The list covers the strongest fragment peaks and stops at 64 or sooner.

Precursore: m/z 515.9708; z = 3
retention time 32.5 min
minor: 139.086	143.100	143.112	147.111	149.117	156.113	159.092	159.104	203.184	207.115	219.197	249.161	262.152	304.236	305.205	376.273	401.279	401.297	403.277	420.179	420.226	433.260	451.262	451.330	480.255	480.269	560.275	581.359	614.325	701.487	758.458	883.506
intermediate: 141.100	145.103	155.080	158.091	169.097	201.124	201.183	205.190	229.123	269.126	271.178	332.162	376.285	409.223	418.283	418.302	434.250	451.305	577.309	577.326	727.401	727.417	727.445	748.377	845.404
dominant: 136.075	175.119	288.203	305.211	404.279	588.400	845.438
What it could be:
1. [iTRAQ8plex]-VIALPGNPAYAR: 0.99
Monoisotopic mass: 1544.8982 Da | Precursor mass error: -4.9 ppm | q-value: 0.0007 | Protein: Fucose kinase (FCSK, A0ABI7WAI7) | Order taken from the database: I2-A3, G6-N7, Y10-A11
Fragment matches:
- 136.075: imm(Y)
- 158.091: y1-NH3
- 175.119: y1
- 269.126: int. PGN
- 305.211: tag ion
- 332.162: int. PAY
- 376.285: a1
- 404.279: b1
- 409.223: y3
- 480.255: y4
- 560.275: y5-NH3
- 577.309: y5
- 588.400: b3
- 701.487: b4
- 748.377: y7
- 845.438: y8

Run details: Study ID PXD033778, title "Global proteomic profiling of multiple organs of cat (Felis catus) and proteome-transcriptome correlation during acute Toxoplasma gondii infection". The biological source of the sample is Felis catus. Recorded for this sample: time: 7 days post-infection. The peptides result from digestion with trypsin. The mass spectrometer was TripleTOF 5600.